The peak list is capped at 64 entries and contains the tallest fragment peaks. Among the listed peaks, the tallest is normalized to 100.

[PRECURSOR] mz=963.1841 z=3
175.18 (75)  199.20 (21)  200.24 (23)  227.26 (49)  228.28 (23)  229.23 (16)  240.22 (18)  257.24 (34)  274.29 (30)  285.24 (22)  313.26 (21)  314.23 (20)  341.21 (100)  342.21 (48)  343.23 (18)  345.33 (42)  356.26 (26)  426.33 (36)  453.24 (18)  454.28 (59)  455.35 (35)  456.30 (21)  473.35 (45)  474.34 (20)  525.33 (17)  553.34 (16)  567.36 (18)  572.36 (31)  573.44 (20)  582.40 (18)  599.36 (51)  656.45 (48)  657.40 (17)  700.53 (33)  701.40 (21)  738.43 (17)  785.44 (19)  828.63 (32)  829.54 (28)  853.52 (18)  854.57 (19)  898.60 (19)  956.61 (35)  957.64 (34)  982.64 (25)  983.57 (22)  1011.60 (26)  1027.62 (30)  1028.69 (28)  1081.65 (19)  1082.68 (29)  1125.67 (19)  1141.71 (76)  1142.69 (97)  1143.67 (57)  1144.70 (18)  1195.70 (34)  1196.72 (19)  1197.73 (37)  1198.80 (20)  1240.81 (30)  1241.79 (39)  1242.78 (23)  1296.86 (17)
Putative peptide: VGGGIQQNVEVLPENLVNAQQQVQAVR, 99%
Explained intensity: 26% | Bond coverage: 14 of 26 | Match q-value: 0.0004 | From protein: Hexamerin 110 (Hex110, A0A7M6UMR7) | Location: 689-715 | Observed mass: 2886.530 Da | Specificity: one end was not made by the enzyme | Residues whose order the peaks leave open: V1-V9, L12-L16
Assignments: 175.18 y1 | 274.29 y2 | 345.33 y3 | 473.35 y4 | 572.36 y5 | 700.53 y6 | 828.63 y7 | 853.52 b9 | 956.61 y8 | 982.64 b10 | 1027.62 y9 | 1081.65 b11 | 1141.71 y10 | 1240.81 y11

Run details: This sample is of Apis mellifera origin. Cleavage enzyme: trypsin. Setup: Orbitrap Exploris 240, HCD. Fragment m/z values are accurate only to about 0.5.